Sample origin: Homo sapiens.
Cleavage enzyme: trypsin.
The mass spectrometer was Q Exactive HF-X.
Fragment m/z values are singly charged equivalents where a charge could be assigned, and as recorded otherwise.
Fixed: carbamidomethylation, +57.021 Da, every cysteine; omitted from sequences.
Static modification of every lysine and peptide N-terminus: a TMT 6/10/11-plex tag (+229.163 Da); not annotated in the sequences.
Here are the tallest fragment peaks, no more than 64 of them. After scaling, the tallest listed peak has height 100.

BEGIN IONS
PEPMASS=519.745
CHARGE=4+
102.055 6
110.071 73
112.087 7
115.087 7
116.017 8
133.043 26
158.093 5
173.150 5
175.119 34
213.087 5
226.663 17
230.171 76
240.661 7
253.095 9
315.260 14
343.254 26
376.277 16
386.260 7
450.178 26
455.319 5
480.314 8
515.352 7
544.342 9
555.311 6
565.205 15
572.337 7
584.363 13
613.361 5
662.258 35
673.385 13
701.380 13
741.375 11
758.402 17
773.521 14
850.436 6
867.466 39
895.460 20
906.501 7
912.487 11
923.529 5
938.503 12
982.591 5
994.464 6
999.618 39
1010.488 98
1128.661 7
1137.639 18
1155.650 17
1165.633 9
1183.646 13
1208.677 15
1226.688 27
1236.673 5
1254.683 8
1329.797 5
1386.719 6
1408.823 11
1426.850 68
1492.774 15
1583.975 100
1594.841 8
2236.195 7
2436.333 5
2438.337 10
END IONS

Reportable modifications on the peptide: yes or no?
Nope.

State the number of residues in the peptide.
Length: 15 residues.

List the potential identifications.
#1 IHTGERPYACPDCDR [high]

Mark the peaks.
102.055 [immonium E] | 110.071 [immonium H] | 112.087 [immonium R-NH3] | 133.043 [immonium C(cam)] | 158.093 [y1-NH3] | 175.119 [y1] | 230.171 [intact tag] | 240.661 [b2++] | 315.260 [a1] | 343.254 [b1] | 450.178 [y3] | 480.314 [b2] | 565.205 [y4] | 662.258 [y5] | 906.501 [b6-NH3] | 923.529 [b6] | 1155.650 [a8] | 1165.633 [b8-H2O] | 1183.646 [b8] | 1226.688 [a9] | 1236.673 [b9-H2O] | 1254.683 [b9]

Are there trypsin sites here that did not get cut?
None present.

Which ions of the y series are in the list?
y1, y3, y4 and y5.